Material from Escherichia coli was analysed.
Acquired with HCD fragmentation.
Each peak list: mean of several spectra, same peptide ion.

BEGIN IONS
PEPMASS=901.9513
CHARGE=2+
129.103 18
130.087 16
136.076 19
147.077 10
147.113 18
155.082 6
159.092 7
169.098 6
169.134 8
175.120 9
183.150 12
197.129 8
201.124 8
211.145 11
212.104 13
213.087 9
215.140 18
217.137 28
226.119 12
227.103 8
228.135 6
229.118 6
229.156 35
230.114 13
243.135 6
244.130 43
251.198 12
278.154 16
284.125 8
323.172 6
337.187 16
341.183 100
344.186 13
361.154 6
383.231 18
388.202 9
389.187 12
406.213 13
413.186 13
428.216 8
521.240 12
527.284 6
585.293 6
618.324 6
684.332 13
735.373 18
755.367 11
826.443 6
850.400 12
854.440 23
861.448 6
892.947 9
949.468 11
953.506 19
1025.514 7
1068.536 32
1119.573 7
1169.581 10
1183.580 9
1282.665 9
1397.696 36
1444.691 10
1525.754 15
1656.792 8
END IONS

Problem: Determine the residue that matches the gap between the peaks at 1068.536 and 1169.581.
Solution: That is a gap of 101.045, so it matches threonine (T) (residue mass 101.048).

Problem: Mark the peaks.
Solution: 1397.696 b13, 1068.536 b10, 854.440 b8, 953.506 b9, 147.113 y1, 735.373 y6, 129.103 y1-H2O, 278.154 y2, 130.087 y1-NH3, 1525.754 b14, 406.213 y3, 684.332 b6, 389.187 y3-NH3, 521.240 y4, 850.400 y7, 755.367 b7, 949.468 y8, 1169.581 b11, 892.947 p-H2O 2+, 1282.665 b12, 388.202 y3-H2O, 1656.792 b15, 1119.573 y10, 826.443 a8, 585.293 b11 2+

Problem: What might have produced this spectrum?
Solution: E(pyro)RSSLEAVVDTLDQMK (99%)

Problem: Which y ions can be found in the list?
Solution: y1, y2, y3, y4, y6, y7, y8 and y10.